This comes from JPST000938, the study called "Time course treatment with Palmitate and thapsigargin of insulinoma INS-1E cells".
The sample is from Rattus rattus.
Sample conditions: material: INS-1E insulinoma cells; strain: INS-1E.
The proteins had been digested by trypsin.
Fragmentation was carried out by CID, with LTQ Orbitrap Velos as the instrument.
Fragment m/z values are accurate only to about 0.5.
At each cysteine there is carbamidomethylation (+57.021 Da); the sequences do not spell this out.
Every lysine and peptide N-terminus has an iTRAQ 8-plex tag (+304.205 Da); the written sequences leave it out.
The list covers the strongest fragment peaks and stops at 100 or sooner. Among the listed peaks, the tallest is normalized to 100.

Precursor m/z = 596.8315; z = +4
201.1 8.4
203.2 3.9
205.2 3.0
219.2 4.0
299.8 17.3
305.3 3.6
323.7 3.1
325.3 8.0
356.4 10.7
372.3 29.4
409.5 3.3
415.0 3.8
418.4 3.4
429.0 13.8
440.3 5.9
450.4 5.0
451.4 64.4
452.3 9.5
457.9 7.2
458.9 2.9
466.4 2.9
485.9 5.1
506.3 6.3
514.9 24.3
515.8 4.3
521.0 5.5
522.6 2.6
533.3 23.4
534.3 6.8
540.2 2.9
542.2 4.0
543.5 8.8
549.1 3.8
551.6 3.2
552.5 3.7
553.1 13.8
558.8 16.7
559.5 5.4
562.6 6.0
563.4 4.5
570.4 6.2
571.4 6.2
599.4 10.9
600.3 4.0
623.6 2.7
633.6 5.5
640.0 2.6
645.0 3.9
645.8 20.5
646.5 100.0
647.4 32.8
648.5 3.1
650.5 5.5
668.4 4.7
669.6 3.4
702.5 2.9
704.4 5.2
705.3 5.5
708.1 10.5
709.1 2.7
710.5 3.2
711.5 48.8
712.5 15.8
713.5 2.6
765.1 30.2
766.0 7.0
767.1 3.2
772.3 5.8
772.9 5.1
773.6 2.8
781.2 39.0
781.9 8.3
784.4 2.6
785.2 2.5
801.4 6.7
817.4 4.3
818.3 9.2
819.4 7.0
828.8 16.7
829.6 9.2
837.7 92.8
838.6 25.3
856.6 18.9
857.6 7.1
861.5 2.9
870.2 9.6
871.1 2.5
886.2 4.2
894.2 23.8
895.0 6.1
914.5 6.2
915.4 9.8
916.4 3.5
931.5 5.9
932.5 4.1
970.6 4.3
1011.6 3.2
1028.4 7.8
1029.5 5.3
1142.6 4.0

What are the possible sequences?
LDLPINDCSNNLLFK 0.99

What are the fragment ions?
451.4 y1, 299.8 y2++, 711.5 y3, 356.4 y3++, 570.4 y7++, 650.5 y8++, 708.1 y9++, 765.1 y10++, 870.2 y12++, 418.4 b1, 533.3 b2, 646.5 b3, 372.3 b4++, 856.6 b5, 429.0 b5++, 970.6 b6, 543.5 b7++, 781.2 b11++, 837.7 b12++, 894.2 b13++, 452.3 y1 M+1, 647.4 b3 M+1, 712.5 y3 M+1, 857.6 b5 M+1

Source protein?
CTP synthase 2 (Ctps2, Q5U2N0, Rattus norvegicus), residues 270 to 284.

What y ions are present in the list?
y1, y2, y3, y7, y8, y9, y10 and y12.

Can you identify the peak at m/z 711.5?
m/z 711.5 is assigned as y3, that is, the last 3 residues (LFK), charge 1+.

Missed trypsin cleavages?
Zero.